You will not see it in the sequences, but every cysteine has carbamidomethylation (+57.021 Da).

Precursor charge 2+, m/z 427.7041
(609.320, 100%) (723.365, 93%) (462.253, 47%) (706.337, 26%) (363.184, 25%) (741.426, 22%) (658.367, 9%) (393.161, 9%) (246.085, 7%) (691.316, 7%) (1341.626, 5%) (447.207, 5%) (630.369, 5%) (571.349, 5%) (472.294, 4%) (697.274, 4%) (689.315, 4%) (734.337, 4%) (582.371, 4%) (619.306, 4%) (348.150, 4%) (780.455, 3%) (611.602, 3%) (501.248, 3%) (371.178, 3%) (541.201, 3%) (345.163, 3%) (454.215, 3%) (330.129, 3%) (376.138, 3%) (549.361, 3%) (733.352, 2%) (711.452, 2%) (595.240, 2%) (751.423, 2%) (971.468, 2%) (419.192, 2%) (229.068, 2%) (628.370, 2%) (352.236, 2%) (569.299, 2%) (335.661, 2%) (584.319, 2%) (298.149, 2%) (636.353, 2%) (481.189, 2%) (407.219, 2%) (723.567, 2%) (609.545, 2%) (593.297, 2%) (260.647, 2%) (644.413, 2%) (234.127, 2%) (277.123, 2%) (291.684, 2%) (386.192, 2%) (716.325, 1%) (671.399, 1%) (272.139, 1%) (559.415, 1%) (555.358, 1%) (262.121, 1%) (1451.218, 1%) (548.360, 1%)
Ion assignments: y3 at 363.184; y4 at 462.253; y5 at 609.320; y6 at 723.365; b3 at 393.161; y6-NH3 at 706.337; b2-NH3 at 229.068; b3-NH3 at 376.138; parent-NH3++ at 419.192; int(NF-CO) at 234.127; int(NF) at 262.121
Top candidate: MNFVMGR (99%)
Elemental formula: C36H59N11O9S2
Theoretical neutral mass: 853.3939 Da
Mass error: -0.3 ppm
Observed mass: 853.394 Da
Stretches of unproven order: M5-R7

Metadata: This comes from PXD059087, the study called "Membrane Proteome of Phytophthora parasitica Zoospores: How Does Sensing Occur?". Sample species: Phytophthora nicotianae. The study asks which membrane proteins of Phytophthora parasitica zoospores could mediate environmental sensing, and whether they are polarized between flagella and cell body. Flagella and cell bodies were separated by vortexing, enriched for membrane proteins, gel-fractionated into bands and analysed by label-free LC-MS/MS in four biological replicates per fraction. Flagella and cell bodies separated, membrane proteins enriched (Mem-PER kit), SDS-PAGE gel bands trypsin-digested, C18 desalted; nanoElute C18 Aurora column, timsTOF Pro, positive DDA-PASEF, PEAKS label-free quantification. Conditions of this sample: material: zoospore flagella membrane fraction; time: zoospore stage; medium: V8 liquid medium, then 2% water agar for 7 days, zoospores released in water; extract: membrane-enriched (Mem-PER), SDS-PAGE gel band in-gel tryptic digest. The proteins were cleaved with trypsin. MS instrument: timsTOF Pro.